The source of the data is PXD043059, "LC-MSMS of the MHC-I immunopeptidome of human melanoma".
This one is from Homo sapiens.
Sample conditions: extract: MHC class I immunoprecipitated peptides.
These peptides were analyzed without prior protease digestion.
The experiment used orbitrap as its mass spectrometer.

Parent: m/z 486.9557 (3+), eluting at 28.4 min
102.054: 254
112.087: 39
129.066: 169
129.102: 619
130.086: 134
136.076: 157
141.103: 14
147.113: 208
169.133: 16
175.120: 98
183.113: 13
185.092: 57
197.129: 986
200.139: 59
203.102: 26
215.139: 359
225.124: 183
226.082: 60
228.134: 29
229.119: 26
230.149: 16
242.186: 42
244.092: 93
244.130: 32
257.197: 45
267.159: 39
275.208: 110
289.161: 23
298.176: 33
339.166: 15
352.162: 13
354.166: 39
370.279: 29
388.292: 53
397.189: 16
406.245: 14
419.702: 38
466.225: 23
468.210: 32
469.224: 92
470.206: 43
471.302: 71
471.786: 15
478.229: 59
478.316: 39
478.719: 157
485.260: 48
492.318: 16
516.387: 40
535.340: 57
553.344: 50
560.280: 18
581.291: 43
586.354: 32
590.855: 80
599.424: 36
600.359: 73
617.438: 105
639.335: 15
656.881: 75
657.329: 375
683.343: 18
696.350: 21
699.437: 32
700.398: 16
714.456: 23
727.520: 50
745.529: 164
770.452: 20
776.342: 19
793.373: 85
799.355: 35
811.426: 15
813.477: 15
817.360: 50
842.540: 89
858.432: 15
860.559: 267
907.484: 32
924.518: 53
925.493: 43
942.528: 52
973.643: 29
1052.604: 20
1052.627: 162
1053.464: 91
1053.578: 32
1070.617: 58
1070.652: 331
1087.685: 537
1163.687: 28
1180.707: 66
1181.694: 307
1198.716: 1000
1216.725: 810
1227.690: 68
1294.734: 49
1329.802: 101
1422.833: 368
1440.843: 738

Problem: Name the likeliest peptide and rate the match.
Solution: EIENLDKTKIKK (confidence 99%)

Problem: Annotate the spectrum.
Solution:
147.113  y1+
275.208  y2+
388.292  y3+
516.387  y4+
617.438  y5+
745.529  y6+
860.559  y7+
973.643  y8+
1087.685  y9+
1216.725  y10+
406.245  y10+++
1329.802  y11+
656.881  b11++
129.102  y1-H2O+
130.086  y1-NH3+
257.197  y2-H2O+
370.279  y3-H2O+
599.424  y5-H2O+
727.520  y6-H2O+
842.540  y7-H2O+
478.316  y8-H2O++
1070.652  y9-NH3+
535.340  y9-H2O++
1198.716  y10-H2O+
600.359  y10-NH3++
225.124  b2-H2O+
354.166  b3-H2O+
468.210  b4-H2O+
581.291  b5-H2O+
1294.734  b11-H2O+
102.054  a1+
215.139  a2+
200.139  int NL-CO
226.082  int EN-H2O
228.134  int NL
229.119  int LD
230.149  int KT
242.186  int KI
244.092  int EN
244.130  int DK